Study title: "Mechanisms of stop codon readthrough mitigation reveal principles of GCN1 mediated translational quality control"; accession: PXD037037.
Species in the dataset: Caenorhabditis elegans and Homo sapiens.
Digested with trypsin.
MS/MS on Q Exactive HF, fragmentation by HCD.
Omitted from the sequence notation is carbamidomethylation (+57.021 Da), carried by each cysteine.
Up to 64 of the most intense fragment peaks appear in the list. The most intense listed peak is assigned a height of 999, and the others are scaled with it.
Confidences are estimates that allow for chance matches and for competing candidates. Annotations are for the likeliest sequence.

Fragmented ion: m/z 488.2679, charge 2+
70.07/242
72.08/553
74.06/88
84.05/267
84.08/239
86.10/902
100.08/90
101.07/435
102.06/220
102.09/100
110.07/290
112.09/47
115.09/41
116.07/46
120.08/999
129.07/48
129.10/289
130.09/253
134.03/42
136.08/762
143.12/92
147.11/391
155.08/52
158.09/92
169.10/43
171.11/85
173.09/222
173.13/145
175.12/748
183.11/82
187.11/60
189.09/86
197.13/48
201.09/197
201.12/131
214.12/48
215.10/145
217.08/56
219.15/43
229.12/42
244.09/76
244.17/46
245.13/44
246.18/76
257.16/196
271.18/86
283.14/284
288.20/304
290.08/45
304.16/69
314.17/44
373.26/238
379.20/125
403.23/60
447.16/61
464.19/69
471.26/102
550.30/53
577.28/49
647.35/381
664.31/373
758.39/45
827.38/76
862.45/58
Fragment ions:
m/z 175.12: y1 +R
m/z 304.16: y2 +E
m/z 403.23: y3 +V
m/z 550.30: y4 +F
m/z 647.35: y5 +P
m/z 862.45: y7 +SQ
m/z 201.12: b2 +LS
m/z 158.09: y1-NH3
m/z 758.39: y6-NH3
m/z 379.20: y6-H2O++
m/z 183.11: b2-H2O
m/z 173.13: a2
m/z 70.07: Imm-P
m/z 72.08: Imm-V
m/z 84.05: Imm-E-H2O
m/z 86.10: Imm-L/I
m/z 101.07: Imm-Q
m/z 102.06: Imm-E
m/z 112.09: Imm-R-NH3
m/z 120.08: Imm-F
Ranking:
* LSQPFVER (almost certain, 99%)
Modifications: none | Precursor error: +2.8 ppm | Intensity explained: 48% | Cleavages seen: 7 of 7 | From protein: Condensin-2 complex subunit kle-2 (kle-2, P34341) | Measured neutral mass: 974.521 Da